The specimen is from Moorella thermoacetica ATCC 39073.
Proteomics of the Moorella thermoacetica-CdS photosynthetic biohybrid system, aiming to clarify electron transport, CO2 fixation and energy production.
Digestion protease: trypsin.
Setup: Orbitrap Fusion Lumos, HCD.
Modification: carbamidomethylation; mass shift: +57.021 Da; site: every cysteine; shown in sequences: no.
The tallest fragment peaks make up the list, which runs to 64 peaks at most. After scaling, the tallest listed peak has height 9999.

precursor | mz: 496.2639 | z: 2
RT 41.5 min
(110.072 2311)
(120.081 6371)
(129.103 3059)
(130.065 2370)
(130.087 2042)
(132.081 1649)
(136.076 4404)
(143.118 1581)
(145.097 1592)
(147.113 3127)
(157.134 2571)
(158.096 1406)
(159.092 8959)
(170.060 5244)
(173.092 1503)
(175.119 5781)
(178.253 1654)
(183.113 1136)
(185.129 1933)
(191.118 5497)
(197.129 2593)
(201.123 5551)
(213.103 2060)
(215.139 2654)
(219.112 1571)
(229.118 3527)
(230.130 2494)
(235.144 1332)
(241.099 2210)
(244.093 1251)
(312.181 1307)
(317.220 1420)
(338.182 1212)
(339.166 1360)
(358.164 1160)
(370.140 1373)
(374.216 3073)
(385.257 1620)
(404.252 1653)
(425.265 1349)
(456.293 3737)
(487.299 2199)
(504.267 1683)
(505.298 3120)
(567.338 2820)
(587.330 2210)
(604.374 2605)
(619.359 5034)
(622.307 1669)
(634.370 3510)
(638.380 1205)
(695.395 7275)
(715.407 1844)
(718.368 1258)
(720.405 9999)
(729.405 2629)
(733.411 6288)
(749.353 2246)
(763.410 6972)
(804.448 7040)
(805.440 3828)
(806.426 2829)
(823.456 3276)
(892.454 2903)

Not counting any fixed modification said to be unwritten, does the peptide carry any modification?
No, none.

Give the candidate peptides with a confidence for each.
VEEFLAAGR
Posterior probability: 99%
Runners-up: none close

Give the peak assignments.
imm. F at 120.081, y1 at 175.119, a2 at 201.123, b2 at 229.118, b3 at 358.164, y4 at 374.216, y5 at 487.299, y6 at 634.370, y7 at 763.410, y8 at 892.454
Looks chimeric with: AFTAGDVQGAAALHR (3+, m/z 495.59): b2 at 219.112, y2 at 312.181, y3 at 425.265, y5 at 567.338, y7 at 695.395, y8 at 823.456